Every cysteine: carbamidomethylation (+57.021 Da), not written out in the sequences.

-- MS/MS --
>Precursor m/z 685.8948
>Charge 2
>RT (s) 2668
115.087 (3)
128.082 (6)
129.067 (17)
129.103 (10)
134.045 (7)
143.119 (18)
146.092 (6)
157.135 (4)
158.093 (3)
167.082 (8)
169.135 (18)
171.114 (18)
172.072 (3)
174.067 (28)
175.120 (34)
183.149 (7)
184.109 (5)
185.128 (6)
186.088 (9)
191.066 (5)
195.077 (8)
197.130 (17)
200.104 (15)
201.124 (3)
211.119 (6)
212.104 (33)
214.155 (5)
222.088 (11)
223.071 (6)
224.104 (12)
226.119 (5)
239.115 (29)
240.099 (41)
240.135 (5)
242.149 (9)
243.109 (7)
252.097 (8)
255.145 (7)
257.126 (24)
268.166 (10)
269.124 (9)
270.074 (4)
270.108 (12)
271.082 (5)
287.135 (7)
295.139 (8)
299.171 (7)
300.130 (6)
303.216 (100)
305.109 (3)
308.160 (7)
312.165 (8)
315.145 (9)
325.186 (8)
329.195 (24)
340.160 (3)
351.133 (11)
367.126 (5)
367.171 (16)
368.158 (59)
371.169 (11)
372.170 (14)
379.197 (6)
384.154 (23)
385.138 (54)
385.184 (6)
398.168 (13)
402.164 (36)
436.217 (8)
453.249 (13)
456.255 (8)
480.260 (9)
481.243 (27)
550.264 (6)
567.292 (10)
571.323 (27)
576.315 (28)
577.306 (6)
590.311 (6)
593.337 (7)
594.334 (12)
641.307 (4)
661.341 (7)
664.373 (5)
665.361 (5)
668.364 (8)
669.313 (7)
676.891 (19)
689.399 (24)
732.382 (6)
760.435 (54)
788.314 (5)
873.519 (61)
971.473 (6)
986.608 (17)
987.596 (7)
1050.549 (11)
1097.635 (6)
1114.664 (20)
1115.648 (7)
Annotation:
int(LA-CO) 157.14
y1-NH3 158.09
y1 175.12
int(LA) 185.13
int(LS) 201.12
int(QI-CO) 214.16
b2-H2O 239.12
b2-NH3 240.10
int(QI) 242.15
b2 257.13
y2 303.22
b3-H2O 367.17
b3-NH3 368.16
b3 385.18
b4-H2O 480.26
b4-NH3 481.24
y5 576.32
b5-NH3 594.33
b6-NH3 665.36
parent-H2O(2+) 676.89
y6 689.40
y7 760.44
y8 873.52
y9 986.61
y10-NH3 1097.64
y10 1114.66
Suggested sequence: QQQILALSADKR (0.99)
Molecular formula: C58H103N19O19; Monoisotopic mass: 1369.7678 Da; Error: +5.3 ppm; Intensity explained: 44%; Bonds covered: 8 of 11; From protein: Synapse-associated protein 1 (SYAP1, Q96A49); Protein's organism: Homo sapiens; Stretches of unproven order: S8-D10

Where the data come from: Sample organism: Homo sapiens. Fragmentation was done with HCD.